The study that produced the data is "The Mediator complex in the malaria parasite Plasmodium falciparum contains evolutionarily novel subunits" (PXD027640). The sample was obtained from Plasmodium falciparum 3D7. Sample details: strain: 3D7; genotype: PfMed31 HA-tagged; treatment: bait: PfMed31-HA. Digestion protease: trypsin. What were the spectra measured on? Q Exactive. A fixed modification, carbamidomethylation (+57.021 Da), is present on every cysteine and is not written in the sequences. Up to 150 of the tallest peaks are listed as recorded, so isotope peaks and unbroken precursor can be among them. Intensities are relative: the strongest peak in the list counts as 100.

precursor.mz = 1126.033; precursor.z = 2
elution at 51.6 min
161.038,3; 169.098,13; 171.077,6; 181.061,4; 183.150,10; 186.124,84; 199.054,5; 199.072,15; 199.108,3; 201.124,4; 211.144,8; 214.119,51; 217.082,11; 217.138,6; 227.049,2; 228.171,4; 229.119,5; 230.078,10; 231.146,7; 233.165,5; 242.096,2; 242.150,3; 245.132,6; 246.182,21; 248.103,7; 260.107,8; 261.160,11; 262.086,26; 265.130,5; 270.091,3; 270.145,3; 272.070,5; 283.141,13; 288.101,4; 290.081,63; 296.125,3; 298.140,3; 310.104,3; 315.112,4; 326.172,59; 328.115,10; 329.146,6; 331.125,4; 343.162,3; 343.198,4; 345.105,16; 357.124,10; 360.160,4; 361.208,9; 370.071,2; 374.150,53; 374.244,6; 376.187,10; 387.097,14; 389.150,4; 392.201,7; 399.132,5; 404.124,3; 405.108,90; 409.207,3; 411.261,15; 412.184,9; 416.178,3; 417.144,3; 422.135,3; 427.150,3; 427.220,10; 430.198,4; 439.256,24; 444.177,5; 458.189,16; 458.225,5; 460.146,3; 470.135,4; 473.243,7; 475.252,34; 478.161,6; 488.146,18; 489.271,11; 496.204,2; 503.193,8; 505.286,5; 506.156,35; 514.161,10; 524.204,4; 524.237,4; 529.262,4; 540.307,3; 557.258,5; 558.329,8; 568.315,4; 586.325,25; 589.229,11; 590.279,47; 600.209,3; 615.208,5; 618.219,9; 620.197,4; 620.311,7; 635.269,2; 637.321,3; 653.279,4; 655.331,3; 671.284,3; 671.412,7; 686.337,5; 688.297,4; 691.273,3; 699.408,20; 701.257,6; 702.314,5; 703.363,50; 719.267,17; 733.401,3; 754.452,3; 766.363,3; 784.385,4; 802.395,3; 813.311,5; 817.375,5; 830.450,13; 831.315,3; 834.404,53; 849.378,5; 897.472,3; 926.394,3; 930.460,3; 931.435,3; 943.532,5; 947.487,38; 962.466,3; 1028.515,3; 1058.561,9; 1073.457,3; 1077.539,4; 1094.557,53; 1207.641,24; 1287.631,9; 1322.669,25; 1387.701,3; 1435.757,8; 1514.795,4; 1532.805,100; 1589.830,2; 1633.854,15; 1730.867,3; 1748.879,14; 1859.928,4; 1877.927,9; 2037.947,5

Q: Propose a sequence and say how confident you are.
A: NVCEDTPLDIFLMLDNDVK
Certainty: 0.99

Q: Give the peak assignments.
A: 1532.805 y13, 405.108 int. CED, 186.124 a2, 290.081 int. CE, 326.172 int. PLD, 1094.557 y9, 834.404 y7, 374.150 b3, 214.119 b2, 703.363 y6, 590.279 y5, 947.487 y8, 506.156 int. CEDT, 475.252 y4, 262.086 int. CE-CO, 1322.669 y11, 586.325 int. PLDIF, 1207.641 y10, 439.256 int. PLDI, 246.182 y2, 699.408 int. PLDIFL, 719.267 b6, 345.105 int. DND, 458.189 int. LDND, 1633.854 y14, 199.072 int. DT-H2O, 1748.879 y15, 387.097 int. CED-H2O, 489.271 int. LDIF, 217.082 int. DT, 261.160 int. IF, 376.187 int. DIF, 183.150 int. PL-CO, 357.124 b3-NH3, 230.078 int. DN, 427.220 int. DTPL, 361.208 y3, 1877.927 y16, 618.219 b5, 211.144 int. PL, 260.107 int. VC, 1435.757 y12, 503.193 b4, 392.201 int. FLM, 473.243 int. LMLD, 701.257 b6-H2O, 329.146 int. NDV, 374.244 int. IFL, 217.138 int. LM-CO, 245.132 int. LM, 272.070 int. CE-H2O, 505.286 int. IFLM, 229.119 int. LD, 458.225 y4-NH3, 817.375 y7-NH3, 2037.947 y17, 686.337 y6-NH3, 233.165 int. IF-CO, 1514.795 y13-H2O, 201.124 int. LD-CO, 1859.928 y16-H2O, 1077.539 y9-NH3, 389.150 int. VCE, 343.198 y3-H2O, 360.160 int. MLD, 228.171 y2-H2O, 691.273 a6, 343.162 int. LDN, 930.460 y8-NH3, 600.209 b5-H2O, 199.108 int. TP, 1730.867 y15-H2O